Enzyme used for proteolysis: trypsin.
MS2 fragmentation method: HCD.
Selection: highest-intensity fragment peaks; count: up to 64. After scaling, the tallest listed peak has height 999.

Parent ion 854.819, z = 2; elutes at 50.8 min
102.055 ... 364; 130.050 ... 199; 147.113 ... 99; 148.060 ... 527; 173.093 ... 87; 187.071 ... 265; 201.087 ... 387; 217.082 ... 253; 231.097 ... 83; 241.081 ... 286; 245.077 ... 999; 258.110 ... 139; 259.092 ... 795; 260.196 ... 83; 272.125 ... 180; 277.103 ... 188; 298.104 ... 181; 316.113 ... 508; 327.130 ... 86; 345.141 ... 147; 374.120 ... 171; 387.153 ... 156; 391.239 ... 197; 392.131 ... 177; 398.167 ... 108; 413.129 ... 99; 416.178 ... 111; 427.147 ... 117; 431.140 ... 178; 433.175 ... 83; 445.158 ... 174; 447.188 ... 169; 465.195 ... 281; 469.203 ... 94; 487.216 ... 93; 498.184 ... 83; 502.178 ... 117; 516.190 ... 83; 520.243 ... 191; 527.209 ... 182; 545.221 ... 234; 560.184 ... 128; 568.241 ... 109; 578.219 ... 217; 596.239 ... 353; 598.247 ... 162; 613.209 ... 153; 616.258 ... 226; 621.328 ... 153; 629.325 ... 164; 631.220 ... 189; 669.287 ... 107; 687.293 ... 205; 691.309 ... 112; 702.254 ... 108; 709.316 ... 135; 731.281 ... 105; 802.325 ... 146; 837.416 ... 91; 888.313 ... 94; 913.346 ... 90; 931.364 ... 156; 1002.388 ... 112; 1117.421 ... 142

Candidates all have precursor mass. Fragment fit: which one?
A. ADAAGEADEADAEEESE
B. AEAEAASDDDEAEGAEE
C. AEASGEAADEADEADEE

C.

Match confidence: 99%
Fragment ions:
ion	m/z
Imm-E	102.06
y1-18	130.05
y1	148.06
a2	173.09
b2	201.09
internal GEA	258.11
y2-18	259.09
b3	272.13
y2	277.10
internal ADE-18	298.10
internal ADE	316.11
internal EASG	345.14
y3-18	374.12
internal EAAD	387.15
y3	392.13
b5-18	398.17
b5	416.18
internal DEAD	431.14
y4-18	445.16
b6-18	527.21
b6	545.22
b7-18	598.25
b7	616.26
b8-18	669.29
b8	687.29
b9	802.33
b10-18	913.35
b10	931.36
b11	1002.39
b12	1117.42